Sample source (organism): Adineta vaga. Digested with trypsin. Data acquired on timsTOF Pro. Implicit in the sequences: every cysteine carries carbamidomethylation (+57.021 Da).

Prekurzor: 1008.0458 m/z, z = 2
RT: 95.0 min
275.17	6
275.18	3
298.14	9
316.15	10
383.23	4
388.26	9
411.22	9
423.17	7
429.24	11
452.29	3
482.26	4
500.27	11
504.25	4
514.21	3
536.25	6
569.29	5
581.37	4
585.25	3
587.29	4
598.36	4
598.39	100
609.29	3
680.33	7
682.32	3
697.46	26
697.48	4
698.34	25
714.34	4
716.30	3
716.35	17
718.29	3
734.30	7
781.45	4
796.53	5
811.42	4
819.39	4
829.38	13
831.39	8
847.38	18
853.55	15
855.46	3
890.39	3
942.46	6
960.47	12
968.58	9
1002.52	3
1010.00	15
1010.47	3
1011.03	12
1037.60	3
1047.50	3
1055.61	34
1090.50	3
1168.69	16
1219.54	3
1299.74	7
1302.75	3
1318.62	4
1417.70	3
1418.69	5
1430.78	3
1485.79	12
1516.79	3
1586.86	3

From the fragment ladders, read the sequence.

The neutral mass calculated from the precursor m/z 1008.0458 and charge 2+ is 2014.077 Da.

With water plus a proton (19.018) as the starting point, the y ladder from the C-terminus reads:
y2 275.17: +256.15 = a gap that may be K + Q (this step gives no order)
y3 388.26: +113.09 = L/I
y5 598.39: +210.13 = a gap that may be L/I + P (this step gives no order)
y6 697.46: +99.07 = V
y7 796.53: +99.07 = V
y8 853.55: +57.02 = G
y9 968.58: +115.03 = D
y10 1055.61: +87.03 = S
y11 1168.69: +113.08 = L/I
y12 1299.74: +131.05 = M
y(n) 1586.86: +287.12 = a gap that may be T + W (this step gives no order)
Last y ion to MH+: 428.22 = a gap, not read here

b series from the N-terminal end, starting value H+ (1.007):
b(n) 316.15: +315.14 = a gap, not read here
b(n) 429.24: +113.09 = L/I
b(n) 500.27: +71.03 = A
b(n) 587.29: +87.02 = S
b(n) 716.35: +129.06 = E
b(n) 847.38: +131.03 = M
b(n) 960.47: +113.09 = L/I
b(n) 1047.50: +87.03 = S
b(n) 1219.54: +172.04 = a gap that may be D + G (this step gives no order)
b(n) 1318.62: +99.08 = V
b(n) 1417.70: +99.08 = V

What the steps support is [315.14]LASEMLSDGVV[210.13]L[256.15]; they leave the rest open. L is written for L/I.

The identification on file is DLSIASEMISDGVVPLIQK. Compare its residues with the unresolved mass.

The gap of 315.14 is DLS, calculated 315.143.
The gap of 210.13 is PL, calculated 210.137.
The gap of 256.15 is QK, calculated 256.154.
Calculated mass 2014.066 Da; observed 2014.077 Da.

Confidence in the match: high, 99%
Assigned peaks:
- y2, 275.17
- y3, 388.26
- y5, 598.39
- y6, 697.46
- y7, 796.53
- y8, 853.55
- y9, 968.58
- y10, 1055.61
- y11, 1168.69
- y12, 1299.74
- y15, 1586.86
- b3, 316.15
- b4, 429.24
- b5, 500.27
- b6, 587.29
- b7, 716.35
- b8, 847.38
- b9, 960.47
- b10, 1047.50
- b12, 1219.54
- b13, 1318.62
- b14, 1417.70
- y5-NH3, 581.37
- y10-H2O, 1037.60
- b3-H2O, 298.14
- b4-H2O, 411.22
- b5-H2O, 482.26
- b6-H2O, 569.29
- b7-H2O, 698.34
- b8-H2O, 829.38
- b9-H2O, 942.46
- a8, 819.39
- internal-PLIQ, 452.29